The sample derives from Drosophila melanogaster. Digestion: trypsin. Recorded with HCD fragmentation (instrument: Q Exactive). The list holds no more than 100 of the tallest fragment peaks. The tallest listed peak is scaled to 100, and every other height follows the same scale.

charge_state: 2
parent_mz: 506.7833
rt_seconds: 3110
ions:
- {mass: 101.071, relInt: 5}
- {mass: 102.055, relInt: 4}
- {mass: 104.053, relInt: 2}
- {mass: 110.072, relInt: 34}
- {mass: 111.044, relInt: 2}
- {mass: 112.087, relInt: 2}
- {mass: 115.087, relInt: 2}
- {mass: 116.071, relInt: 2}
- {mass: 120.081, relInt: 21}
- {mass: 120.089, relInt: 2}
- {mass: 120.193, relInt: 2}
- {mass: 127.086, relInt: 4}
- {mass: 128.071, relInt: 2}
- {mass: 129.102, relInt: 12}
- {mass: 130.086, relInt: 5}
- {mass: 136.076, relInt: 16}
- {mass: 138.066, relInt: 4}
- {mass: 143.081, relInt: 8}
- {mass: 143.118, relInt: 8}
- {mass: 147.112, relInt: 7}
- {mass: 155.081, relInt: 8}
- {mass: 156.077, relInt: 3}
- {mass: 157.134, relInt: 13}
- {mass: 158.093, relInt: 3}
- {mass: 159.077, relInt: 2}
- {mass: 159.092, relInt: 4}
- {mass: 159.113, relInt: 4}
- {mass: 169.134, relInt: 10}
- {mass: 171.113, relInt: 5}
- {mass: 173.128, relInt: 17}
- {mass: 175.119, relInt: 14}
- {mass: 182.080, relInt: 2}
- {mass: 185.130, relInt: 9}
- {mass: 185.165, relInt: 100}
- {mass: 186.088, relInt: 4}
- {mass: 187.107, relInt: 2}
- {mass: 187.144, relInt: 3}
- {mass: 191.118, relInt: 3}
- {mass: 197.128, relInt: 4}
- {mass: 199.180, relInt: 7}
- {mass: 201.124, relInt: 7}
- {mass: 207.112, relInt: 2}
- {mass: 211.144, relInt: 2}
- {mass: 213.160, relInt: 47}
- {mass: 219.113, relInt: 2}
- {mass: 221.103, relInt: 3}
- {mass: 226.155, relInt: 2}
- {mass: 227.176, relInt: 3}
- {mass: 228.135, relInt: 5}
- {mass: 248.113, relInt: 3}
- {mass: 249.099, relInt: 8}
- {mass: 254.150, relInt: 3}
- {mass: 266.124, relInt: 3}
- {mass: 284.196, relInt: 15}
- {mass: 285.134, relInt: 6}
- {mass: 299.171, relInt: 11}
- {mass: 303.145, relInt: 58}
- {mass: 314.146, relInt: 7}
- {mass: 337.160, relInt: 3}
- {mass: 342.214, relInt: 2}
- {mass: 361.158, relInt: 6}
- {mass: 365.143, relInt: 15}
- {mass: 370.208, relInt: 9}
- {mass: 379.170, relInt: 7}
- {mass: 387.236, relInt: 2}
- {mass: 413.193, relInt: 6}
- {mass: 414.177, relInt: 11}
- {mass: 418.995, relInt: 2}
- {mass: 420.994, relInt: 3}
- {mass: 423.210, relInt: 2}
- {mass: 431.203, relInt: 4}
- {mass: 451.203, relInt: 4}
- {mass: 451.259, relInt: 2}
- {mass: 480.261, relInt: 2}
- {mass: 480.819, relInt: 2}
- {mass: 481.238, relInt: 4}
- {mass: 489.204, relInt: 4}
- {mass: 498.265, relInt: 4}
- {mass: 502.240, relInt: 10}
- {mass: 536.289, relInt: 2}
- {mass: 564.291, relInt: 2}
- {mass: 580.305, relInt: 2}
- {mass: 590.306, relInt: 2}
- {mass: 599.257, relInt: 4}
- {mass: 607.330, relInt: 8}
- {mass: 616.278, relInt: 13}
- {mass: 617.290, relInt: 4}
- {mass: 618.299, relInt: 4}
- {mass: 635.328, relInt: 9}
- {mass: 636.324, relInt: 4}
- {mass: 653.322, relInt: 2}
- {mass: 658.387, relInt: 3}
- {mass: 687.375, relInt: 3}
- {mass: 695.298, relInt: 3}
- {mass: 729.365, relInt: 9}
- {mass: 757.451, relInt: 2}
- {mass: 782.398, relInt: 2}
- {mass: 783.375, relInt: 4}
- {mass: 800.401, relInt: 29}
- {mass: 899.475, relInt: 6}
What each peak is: immonium Q (101.071); immonium H (110.072); immonium F (120.081); VA-CO internal (143.118); AL-CO internal (157.134); NA-CO internal (158.093); VA internal (171.113); AL internal (185.130); a2 (185.165); NA internal (186.088); b2 (213.160); LN internal (228.135); QH internal (266.124); b3 (284.196); y2-H2O (285.134); ALN internal (299.171); y2 (303.145); NAQ internal (314.146); AQH internal (337.160); ALNA internal (370.208); y3-H2O (413.193); y3-NH3 (414.177); y3 (431.203); NAQH internal (451.203); precursor-NH3²⁺ (498.265); y4 (502.240); y5-NH3 (599.257); y5 (616.278); y6 (729.365); y7-NH3 (783.375); y7 (800.401); y8 (899.475)
Sequences that fit: {"IVALNAQHF": "99%"}
Modified residues: none | Elemental formula: C47H73N13O12 | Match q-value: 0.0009 | Observed mass: 1011.552 Da